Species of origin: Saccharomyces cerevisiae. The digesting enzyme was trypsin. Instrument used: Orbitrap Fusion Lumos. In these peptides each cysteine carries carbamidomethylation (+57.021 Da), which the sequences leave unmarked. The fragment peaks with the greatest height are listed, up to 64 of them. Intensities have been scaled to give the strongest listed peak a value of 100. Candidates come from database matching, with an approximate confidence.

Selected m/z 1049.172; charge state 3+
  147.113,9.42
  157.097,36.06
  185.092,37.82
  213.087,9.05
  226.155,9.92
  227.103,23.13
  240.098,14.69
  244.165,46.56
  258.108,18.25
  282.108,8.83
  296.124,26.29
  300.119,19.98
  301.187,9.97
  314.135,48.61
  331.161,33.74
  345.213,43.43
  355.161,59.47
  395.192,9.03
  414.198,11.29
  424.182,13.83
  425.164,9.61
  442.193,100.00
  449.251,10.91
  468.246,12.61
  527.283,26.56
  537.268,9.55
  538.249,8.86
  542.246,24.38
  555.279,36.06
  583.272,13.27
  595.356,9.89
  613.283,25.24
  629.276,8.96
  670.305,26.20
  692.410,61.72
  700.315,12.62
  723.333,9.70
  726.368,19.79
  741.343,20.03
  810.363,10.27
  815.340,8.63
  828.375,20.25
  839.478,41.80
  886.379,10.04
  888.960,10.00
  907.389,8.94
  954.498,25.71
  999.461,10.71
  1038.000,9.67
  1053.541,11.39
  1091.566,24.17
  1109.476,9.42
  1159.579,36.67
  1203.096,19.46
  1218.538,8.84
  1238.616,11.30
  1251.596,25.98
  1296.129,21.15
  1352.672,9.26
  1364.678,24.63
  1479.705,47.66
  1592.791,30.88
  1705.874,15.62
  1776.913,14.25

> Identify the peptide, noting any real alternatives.
SPEQIDASPDSLEALIDLCHDFPHLTPK
ID confidence: 99%

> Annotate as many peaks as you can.
147.113,y1
244.165,y2
345.213,y3
595.356,y5
692.410,y6
839.478,y7
954.498,y8
1091.566,y9
1251.596,y10
1364.678,y11
1479.705,y12
1592.791,y13
1705.874,y14
1776.913,y15
888.960,y15²⁺
1053.541,y18²⁺
1159.579,y20²⁺
1203.096,y21²⁺
1238.616,y22²⁺
1296.129,y23²⁺
1352.672,y24²⁺
185.092,b2
314.135,b3
442.193,b4
555.279,b5
670.305,b6
741.343,b7
828.375,b8
226.155,y2-H2O
296.124,b3-H2O
424.182,b4-H2O
425.164,b4-NH3
537.268,b5-H2O
538.249,b5-NH3
723.333,b7-H2O
810.363,b8-H2O
1109.476,b11-H2O
157.097,a2
414.198,a4
527.283,a5
213.087,int PD
227.103,int PE
240.098,int EQ-H2O
258.108,int EQ
282.108,int SPD-H2O
300.119,int SPD
355.161,int PEQ
449.251,int PHLT
468.246,int PEQI
542.246,int PDSLE
583.272,int PEQID
613.283,int PDSLEA

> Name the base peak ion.
The signal at m/z 442.193 corresponds to b4, namely the first 4 residues (SPEQ), charge 1+.